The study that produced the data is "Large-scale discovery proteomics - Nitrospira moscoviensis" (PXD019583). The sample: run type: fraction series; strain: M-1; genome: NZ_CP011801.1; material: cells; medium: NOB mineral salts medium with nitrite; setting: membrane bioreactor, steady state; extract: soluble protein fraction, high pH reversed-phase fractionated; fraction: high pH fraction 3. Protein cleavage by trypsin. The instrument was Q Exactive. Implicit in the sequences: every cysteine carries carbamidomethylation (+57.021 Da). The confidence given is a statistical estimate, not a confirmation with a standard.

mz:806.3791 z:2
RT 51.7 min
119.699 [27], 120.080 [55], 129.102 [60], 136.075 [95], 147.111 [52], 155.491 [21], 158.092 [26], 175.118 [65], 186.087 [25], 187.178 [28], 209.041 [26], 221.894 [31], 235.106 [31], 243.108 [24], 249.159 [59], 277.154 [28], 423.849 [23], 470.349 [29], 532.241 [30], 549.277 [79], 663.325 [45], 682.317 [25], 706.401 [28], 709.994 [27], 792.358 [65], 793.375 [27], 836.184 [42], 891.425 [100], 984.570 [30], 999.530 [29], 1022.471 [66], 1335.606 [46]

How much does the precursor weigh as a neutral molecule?
By the relation M = (m/z − 1.00728) × 2, M is 1610.744 Da.

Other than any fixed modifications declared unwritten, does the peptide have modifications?
No modification to report.

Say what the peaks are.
{"175.12": "y1", "549.28": "y4", "663.33": "y5", "792.36": "y6", "891.43": "y7", "1022.47": "y8", "1335.61": "y11", "277.15": "b2", "158.09": "y1-NH3", "532.24": "y4-NH3", "249.16": "a2", "186.09": "internal-AN", "235.11": "internal-YA", "243.11": "internal-NQ", "136.08": "immonium Y"}

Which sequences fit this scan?
- LYANQMVENPYNR, probability 0.99

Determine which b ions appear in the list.
b2.